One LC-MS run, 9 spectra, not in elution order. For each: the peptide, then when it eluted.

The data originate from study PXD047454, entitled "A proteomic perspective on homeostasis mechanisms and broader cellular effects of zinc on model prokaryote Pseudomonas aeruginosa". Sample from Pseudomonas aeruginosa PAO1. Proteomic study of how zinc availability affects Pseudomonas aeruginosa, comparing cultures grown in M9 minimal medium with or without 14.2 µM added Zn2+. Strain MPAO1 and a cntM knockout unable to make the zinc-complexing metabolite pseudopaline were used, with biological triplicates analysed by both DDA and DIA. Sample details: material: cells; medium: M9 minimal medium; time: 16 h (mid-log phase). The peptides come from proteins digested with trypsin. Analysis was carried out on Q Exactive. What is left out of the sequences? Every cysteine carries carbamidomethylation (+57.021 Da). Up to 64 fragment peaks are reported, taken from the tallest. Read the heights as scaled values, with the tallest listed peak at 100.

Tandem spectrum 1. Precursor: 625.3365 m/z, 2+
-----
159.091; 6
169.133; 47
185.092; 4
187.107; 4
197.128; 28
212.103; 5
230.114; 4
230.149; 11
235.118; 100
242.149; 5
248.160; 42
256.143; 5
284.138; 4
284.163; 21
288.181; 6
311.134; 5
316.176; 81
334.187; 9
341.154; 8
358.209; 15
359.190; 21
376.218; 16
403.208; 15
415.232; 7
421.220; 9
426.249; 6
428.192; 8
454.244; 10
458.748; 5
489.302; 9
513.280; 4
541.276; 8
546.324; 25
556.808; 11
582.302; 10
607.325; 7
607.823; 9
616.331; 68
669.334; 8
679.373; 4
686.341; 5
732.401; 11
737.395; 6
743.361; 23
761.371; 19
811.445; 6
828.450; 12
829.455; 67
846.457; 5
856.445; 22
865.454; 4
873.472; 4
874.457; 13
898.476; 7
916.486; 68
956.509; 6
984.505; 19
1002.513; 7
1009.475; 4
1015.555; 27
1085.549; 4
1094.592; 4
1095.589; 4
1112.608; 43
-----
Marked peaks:
248.16  y2 +TK
376.22  y3 +Q
489.30  y4 +L
546.32  y5 +G
732.40  y6 +W
829.46  y7 +P
415.23  y7++
916.49  y8 +S
458.75  y8++
1015.56  y9 +V
1112.61  y10 +P
556.81  y10++
235.12  b2 +HP
334.19  b3 +V
421.22  b4 +S
761.37  b7 +PWG
874.46  b8 +L
1002.51  b9 +Q
230.15  y2-H2O
358.21  y3-H2O
359.19  y3-NH3
811.45  y7-H2O
898.48  y8-H2O
1094.59  y10-H2O
1095.59  y10-NH3
316.18  b3-H2O
403.21  b4-H2O
686.34  b6-H2O
743.36  b7-H2O
856.45  b8-H2O
984.51  b9-H2O
1085.55  b10-H2O
846.46  a8
616.33  parent-H2O++
169.13  int PV-CO
185.09  int SP
187.11  int VS
197.13  int PV
212.10  int QT-H2O
230.11  int QT
242.15  int LQ
256.14  int PW-CO
284.14  int PW
284.16  int PVS
428.19  int SPWG
454.24  int PWGL
582.30  int PWGLQ
159.09  immonium W
Interpretation: HPVSPWGLQTK, firm
RT (min): 80.5

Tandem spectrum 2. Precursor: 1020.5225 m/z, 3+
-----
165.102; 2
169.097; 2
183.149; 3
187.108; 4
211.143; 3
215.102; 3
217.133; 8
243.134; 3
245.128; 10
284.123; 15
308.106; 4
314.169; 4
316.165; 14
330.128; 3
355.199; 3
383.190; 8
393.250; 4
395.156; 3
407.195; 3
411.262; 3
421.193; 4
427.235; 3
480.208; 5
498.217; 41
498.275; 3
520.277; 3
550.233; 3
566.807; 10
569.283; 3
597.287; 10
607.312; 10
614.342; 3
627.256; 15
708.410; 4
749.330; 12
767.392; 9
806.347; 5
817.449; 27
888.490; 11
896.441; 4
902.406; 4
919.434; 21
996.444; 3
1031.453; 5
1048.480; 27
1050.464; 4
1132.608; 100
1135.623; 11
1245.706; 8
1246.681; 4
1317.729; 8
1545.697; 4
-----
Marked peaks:
407.20  y3 +MEK
520.28  y4 +I
607.31  y5 +S
817.45  y7 +PI
888.49  y8 +A
1132.61  y10 +PF
566.81  y10++
1245.71  y11 +I
708.41  y13++ +VA
308.11  b2 +FC
421.19  b3 +L
550.23  b4 +E
749.33  b6 +QA
806.35  b7 +G
919.43  b8 +I
1048.48  b9 +E
1545.70  b14
614.34  y11-H2O++
902.41  b8-NH3
1031.45  b9-NH3
169.10  int PA
183.15  int IP-CO
187.11  int DV-CO
211.14  int IP
215.10  int DV
217.13  int PF-CO
243.13  int LE
245.13  int PF
284.12  int PAD
314.17  int VDV
316.17  int PFA
330.13  int DVD
383.19  int PADV
411.26  int PISI
498.22  int PADVD
597.29  int PADVDV
Interpretation: FCLEQAGIEPADVDVVAIPFAPISIMEK, firm
RT (min): 201.5

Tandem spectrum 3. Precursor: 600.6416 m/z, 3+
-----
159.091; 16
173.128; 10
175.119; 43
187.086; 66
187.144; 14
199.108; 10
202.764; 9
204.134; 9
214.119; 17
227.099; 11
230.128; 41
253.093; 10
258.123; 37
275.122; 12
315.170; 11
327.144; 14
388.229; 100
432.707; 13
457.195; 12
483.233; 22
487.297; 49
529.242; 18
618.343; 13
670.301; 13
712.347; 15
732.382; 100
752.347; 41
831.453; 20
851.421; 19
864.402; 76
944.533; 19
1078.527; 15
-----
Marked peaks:
175.12  y1 +R
388.23  y4 +AAA
487.30  y5 +V
618.34  y6 +M
732.38  y7 +N
831.45  y8 +V
944.53  y9 +L
258.12  b2 +AW
230.13  a2
214.12  int VN
457.20  int PETE
159.09  immonium W
Interpretation: AWPETEAALVNMVAAAR, firm
RT (min): 187.4

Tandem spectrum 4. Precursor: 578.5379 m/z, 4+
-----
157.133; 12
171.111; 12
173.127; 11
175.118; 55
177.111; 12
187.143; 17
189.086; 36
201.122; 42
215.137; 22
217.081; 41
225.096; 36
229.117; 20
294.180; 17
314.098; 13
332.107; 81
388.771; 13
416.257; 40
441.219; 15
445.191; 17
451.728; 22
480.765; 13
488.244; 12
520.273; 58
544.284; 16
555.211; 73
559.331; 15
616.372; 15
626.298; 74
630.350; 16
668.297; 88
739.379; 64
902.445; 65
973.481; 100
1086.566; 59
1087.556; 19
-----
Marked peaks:
175.12  y1 +R
441.22  y3 +HE
626.30  y5 +GQ
739.38  y6 +L
902.45  y7 +Y
451.73  y7++
973.48  y8 +A
1086.57  y9 +L
225.10  b2 +SH
555.21  b5 +QSD
668.30  b6 +L
171.11  int LG
173.13  int IS-CO
189.09  int SE-CO
201.12  int IS
217.08  int SE
229.12  int DL
314.10  int SED-H2O
332.11  int SED
445.19  int ISED
Interpretation: SHQSDLISEDILAYLGQHER, firm
RT (min): 192.7

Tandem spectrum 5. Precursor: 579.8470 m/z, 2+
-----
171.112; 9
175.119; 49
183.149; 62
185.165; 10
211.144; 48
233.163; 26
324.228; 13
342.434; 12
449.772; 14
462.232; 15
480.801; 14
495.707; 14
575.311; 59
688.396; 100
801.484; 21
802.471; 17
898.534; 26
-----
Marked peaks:
175.12  y1 +R
462.23  y4 +EAS
575.31  y5 +L
688.40  y6 +L
801.48  y7 +L
898.53  y8 +P
449.77  y8++
233.16  a2
183.15  int LP-CO
211.14  int LP
324.23  int LPL
Interpretation: FLPLLLEASR, firm
RT (min): 166.9

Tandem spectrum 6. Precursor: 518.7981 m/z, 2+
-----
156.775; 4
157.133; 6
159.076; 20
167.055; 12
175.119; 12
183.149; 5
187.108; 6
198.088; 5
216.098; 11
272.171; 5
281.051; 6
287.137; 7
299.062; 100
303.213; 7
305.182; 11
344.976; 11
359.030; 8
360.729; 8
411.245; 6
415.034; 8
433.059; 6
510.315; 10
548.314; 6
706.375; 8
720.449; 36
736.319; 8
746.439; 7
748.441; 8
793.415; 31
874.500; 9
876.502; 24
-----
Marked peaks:
175.12  y1 +R
411.25  y3 +HV
510.32  y4 +V
720.45  y6 +PI
360.73  y6++
159.08  b2 +AS
216.10  b3 +G
198.09  b3-H2O
Interpretation: ASGTPIVHVR, firm
RT (min): 39.7

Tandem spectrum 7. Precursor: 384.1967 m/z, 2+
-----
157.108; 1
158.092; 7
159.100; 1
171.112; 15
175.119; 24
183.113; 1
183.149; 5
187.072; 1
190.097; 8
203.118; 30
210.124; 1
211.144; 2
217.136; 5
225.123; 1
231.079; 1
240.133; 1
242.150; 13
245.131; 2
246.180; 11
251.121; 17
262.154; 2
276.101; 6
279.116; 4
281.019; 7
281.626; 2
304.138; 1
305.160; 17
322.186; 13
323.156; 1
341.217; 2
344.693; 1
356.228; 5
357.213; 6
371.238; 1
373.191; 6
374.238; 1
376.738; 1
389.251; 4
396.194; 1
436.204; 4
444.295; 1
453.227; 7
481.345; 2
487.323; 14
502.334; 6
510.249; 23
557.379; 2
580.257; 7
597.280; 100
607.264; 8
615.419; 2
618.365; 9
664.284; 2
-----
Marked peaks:
175.12  y1 +R
322.19  y2 +F
453.23  y3 +M
510.25  y4 +G
597.28  y5 +S
171.11  b2 +GL
157.11  y1-H2O
158.09  y1-NH3
305.16  y2-NH3
436.20  y3-NH3
580.26  y5-NH3
240.13  b3-H2O
251.12  int MF-CO
276.10  int SGM
279.12  int MF
Interpretation: GLSGMFR, firm
RT (min): 92.2

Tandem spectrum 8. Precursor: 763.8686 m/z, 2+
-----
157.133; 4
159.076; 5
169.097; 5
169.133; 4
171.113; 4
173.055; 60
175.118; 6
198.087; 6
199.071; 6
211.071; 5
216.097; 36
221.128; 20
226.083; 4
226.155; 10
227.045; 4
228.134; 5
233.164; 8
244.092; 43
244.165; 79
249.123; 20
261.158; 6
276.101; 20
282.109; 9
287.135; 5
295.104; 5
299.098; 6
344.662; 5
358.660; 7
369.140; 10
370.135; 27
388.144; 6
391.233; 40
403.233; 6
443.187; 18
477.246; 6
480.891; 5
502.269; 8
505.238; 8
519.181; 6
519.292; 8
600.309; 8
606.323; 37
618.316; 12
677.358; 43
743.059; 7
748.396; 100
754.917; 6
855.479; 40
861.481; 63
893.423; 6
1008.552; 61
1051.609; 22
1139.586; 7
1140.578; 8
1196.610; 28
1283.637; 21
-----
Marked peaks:
244.17  y2 +PK
391.23  y3 +F
519.29  y4 +Q
606.32  y5 +S
677.36  y6 +A
748.40  y7 +A
861.48  y8 +L
1008.55  y9 +F
1139.59  y10 +M
1196.61  y11 +G
1283.64  y12 +S
173.06  b2 +DG
244.09  b3 +A
388.14  b5 +SG
519.18  b6 +M
226.16  y2-H2O
502.27  y4-NH3
226.08  b3-H2O
370.14  b5-H2O
216.10  a3
159.08  int AS
233.16  int FL-CO
261.16  int FL
276.10  int SGM
287.14  int ASQ
403.23  int FLAA
Interpretation: DGASGMFLAASQFPK, firm
RT (min): 149.8

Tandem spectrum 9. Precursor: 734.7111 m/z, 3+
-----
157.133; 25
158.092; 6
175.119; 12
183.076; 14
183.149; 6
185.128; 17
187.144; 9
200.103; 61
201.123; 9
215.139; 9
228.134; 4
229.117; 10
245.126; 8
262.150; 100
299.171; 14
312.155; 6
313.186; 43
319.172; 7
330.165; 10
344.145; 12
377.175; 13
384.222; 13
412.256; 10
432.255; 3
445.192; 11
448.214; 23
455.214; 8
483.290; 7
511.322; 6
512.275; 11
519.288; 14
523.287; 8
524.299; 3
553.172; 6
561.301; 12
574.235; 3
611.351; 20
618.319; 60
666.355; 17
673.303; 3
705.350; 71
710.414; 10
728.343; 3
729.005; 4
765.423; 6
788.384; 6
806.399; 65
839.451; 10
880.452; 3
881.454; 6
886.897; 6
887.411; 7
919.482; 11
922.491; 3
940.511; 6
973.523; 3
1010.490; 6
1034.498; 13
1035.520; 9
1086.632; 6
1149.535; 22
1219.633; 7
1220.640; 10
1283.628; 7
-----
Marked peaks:
175.12  y1 +R
262.15  y2 +S
377.18  y3 +D
448.21  y4 +A
561.30  y5 +L
618.32  y6 +G
705.35  y7 +S
806.40  y8 +T
919.48  y9 +L
1034.50  y10 +D
1149.54  y11 +D
200.10  b2 +AQ
313.19  b3 +L
384.22  b4 +A
512.28  b5 +Q
611.35  b6 +V
710.41  b7 +V
839.45  b8 +E
940.51  b9 +T
158.09  y1-NH3
245.13  y2-NH3
788.38  y8-H2O
183.08  b2-NH3
922.49  b9-H2O
157.13  int LA-CO
185.13  int LA
187.14  int TL-CO
201.12  int VE-CO
215.14  int TL
228.13  int QV
229.12  int VE
299.17  int AQV
312.16  int VET-H2O
330.17  int VET
344.15  int LDD
412.26  int LAQV
445.19  int TLDD
Interpretation: AQLAQVVETLDDLTSGLADSR, firm
RT (min): 202.3